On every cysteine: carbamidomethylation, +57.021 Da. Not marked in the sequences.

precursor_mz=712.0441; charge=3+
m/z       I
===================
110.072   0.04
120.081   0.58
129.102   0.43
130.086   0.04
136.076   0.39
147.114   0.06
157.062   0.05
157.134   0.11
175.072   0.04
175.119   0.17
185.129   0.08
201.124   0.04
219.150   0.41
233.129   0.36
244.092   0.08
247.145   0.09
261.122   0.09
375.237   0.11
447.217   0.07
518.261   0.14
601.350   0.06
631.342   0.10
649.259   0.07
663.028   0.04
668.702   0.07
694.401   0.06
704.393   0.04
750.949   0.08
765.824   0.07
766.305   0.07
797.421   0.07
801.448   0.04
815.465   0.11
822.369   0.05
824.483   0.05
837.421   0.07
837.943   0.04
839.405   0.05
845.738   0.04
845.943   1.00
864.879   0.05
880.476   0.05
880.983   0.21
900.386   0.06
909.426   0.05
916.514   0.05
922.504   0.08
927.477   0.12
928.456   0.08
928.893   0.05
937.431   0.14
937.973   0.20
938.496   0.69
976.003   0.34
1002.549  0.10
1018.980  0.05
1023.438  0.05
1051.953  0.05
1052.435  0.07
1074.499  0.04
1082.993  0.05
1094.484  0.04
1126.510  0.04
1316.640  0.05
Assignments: y1 = 175.119, y15 2+ = 880.476
Possible identities:
  MKDMELELLRGSQAIMLR	60%
Measured neutral mass: 2133.110 Da

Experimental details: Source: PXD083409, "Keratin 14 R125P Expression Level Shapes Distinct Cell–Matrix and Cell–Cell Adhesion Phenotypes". Organism: Homo sapiens. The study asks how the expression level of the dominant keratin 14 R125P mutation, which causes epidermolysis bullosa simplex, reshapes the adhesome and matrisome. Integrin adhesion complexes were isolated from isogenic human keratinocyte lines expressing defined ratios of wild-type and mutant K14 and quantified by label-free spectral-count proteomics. Cells grown 72 h, crosslinked with DTBP, lysed in RIPA, cell bodies washed off, adhesion complexes scraped, acetone-precipitated, in-gel trypsin digested; nanoLC-MS/MS (UltiMate 3000, Q Exactive HF, 60 min gradient), Mascot/Scaffold spectral counting. Sample details: material: integrin adhesion complexes from keratinocytes; time: 72 h culture; extract: DTBP-crosslinked integrin adhesion complex isolation, in-gel trypsin digestion. Proteins were subjected to digestion with trypsin. Mass spectrometer used: Q Exactive HF.